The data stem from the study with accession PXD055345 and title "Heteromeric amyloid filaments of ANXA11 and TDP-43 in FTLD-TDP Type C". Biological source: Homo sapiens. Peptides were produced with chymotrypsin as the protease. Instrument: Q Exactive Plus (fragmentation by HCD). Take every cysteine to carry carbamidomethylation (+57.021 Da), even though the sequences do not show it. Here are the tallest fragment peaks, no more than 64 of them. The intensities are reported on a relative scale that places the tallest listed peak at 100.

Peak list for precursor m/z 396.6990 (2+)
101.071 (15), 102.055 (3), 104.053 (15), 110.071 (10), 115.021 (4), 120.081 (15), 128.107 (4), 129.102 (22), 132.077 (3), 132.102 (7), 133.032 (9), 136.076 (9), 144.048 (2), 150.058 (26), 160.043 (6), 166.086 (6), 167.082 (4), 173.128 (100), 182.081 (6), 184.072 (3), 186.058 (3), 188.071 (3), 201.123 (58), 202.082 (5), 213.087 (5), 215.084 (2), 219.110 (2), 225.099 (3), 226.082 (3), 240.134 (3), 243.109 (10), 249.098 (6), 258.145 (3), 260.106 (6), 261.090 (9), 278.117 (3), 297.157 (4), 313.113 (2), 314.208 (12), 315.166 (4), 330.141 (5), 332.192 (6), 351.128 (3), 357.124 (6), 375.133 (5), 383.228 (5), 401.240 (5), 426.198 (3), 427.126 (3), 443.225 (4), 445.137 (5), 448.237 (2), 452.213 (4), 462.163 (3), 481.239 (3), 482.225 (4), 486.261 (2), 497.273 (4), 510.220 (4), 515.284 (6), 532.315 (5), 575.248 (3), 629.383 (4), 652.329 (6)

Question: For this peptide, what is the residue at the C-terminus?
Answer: M = methionine.

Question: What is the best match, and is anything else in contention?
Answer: TVISNQM, very strong

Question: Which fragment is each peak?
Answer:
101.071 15 imm(Q)
102.055 3 ?
104.053 15 imm(M)
110.071 10 ?
115.021 4 ?
120.081 15 ?
128.107 4 ?
129.102 22 ?
132.077 3 ?
132.102 7 ?
133.032 9 ?
136.076 9 ?
144.048 2 ?
150.058 26 y1
160.043 6 ?
166.086 6 ?
167.082 4 ?
173.128 100 a2
182.081 6 ?
184.072 3 internal SN-H2O
186.058 3 ?
188.071 3 ?
201.123 58 b2
202.082 5 internal SN
213.087 5 ?
215.084 2 ?
219.110 2 ?
225.099 3 ?
226.082 3 ?
240.134 3 ?
243.109 10 internal NQ
249.098 6 ?
258.145 3 ?
260.106 6 y2-H2O
261.090 9 y2-NH3
278.117 3 y2
297.157 4 internal ISN-H2O
313.113 2 ?
314.208 12 b3
315.166 4 internal ISN
330.141 5 internal SNQ
332.192 6 ?
351.128 3 ?
357.124 6 ?
375.133 5 y3-NH3
383.228 5 b4-H2O
401.240 5 b4
426.198 3 ?
427.126 3 ?
443.225 4 internal ISNQ
445.137 5 ?
448.237 2 ?
452.213 4 ?
462.163 3 y4-NH3
481.239 3 ?
482.225 4 ?
486.261 2 ?
497.273 4 b5-H2O
510.220 4 ?
515.284 6 b5
532.315 5 ?
575.248 3 y5-NH3
629.383 4 ?
652.329 6 ?

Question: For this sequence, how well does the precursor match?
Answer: The theoretical m/z is 396.6996, which gives an error of -1.6 ppm.

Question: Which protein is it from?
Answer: Fibrillin-1 (FBN1, P35555), residues 188 to 194.

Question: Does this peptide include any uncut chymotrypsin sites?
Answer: None present.

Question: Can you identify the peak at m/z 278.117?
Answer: m/z 278.117 = y2; the last 2 residues (QM), charge 1+.